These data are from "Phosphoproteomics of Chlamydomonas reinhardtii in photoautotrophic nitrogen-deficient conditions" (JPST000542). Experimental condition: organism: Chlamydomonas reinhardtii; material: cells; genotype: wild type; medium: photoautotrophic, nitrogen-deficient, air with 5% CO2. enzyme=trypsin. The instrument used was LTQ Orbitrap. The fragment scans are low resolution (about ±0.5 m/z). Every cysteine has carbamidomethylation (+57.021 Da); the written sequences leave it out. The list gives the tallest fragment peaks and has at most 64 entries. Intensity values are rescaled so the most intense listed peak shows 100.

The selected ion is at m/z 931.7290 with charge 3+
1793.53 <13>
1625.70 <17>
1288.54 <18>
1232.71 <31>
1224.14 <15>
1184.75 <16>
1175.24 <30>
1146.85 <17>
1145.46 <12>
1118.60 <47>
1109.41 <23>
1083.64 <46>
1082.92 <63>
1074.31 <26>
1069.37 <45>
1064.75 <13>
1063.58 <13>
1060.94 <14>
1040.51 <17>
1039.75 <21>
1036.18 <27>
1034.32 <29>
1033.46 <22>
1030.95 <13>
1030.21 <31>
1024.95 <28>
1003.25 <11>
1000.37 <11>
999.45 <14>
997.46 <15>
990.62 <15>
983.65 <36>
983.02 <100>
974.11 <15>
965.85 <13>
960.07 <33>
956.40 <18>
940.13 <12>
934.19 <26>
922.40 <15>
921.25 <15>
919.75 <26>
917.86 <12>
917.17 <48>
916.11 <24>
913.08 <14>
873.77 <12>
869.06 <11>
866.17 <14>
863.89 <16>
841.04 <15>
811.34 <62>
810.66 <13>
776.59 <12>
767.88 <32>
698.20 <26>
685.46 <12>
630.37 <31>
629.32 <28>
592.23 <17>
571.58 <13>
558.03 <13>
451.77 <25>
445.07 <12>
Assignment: [Acetyl]-SEADLASLSVEDS[Phospho]QAS[Phospho]VGSKPDAEAK - 0.55; alternatively [Acetyl]-SEADLASLSVEDS[Phospho]QASVGS[Phospho]KPDAEAK - 0.25; alternatively [Acetyl]-SEADLASLSVEDSQAS[Phospho]VGS[Phospho]KPDAEAK - 0.15
Localization is not certain.
Interpreted peaks under the best match: b4+ (445.07); y9++ (451.77); y12-H3PO4++ (571.58); b6+ (629.32); y6+ (630.37); y14++ (767.88); y15-H3PO4++ (776.59); b8-H2O+ (811.34); y16-H3PO4++ (841.04); y18-H3PO4++ (934.19); y18++ (983.02); y19-H3PO4++ (990.62); b10-H2O+ (997.46); b20-H3PO4++ (1033.46); y20-H3PO4++ (1034.32); y19++ (1039.75); y21-H3PO4++ (1069.37); y20++ or b20++ (1082.92); y21++ (1118.60); y22++ or b23-H3PO4++ (1175.24); b23++ (1224.14); y23++ (1232.71); b24++ (1288.54); b15+ (1625.70)